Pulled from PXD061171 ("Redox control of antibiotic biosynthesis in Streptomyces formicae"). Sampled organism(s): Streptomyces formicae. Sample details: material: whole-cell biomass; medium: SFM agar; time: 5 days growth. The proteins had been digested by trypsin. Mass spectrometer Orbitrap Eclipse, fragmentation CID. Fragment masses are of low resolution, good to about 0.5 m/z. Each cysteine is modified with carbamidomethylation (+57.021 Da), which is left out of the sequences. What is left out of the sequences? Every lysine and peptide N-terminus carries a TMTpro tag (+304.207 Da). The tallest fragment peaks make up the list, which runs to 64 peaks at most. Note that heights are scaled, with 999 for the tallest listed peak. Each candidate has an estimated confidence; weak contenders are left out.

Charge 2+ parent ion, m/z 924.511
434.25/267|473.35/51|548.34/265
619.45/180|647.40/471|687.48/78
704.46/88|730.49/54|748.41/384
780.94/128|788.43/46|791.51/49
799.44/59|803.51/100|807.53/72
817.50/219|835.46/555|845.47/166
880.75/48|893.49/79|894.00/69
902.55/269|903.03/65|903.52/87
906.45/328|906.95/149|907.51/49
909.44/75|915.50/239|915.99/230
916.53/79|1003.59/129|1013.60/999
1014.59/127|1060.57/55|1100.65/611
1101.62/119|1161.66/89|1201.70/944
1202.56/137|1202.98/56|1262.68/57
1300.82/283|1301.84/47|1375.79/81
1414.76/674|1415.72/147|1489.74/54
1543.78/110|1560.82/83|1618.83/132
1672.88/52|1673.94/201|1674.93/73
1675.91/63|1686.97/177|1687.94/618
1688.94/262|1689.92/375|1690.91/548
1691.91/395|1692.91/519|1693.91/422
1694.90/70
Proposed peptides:
#1 ENVTSPAGTTINAIR - near certain, 99%
Chemical formula: C72[13C]7H135N21[15N]2O27; Cleavages seen: 13 of 14; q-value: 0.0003; Protein match: Pyrroline-5-carboxylate reductase (proC, A0A291QCV9); Organism: Streptomyces formicae; Observed mass: 1847.007 Da
Fragment assignments: 434.25 b1, 473.35 y4, 548.34 b2, 619.45 a3, 647.40 b3, 687.48 y6, 730.49 b4-H2O, 748.41 b4, 788.43 y7, 807.53 a5, 817.50 b5-H2O, 835.46 b5, 845.47 y8, 1003.59 b7, 1013.60 y10, 1014.59 y10 isotope, 1060.57 b8, 1100.65 y11, 1101.62 y11 isotope, 1161.66 b9, 1201.70 y12, 1202.56 y12 isotope, 1262.68 b10, 1300.82 y13, 1301.84 y13 isotope, 1375.79 b11, 1414.76 y14, 1415.72 y14 isotope, 1489.74 b12, 1543.78 b13-NH3, 1560.82 b13, 1673.94 b14, 1674.93 b14 isotope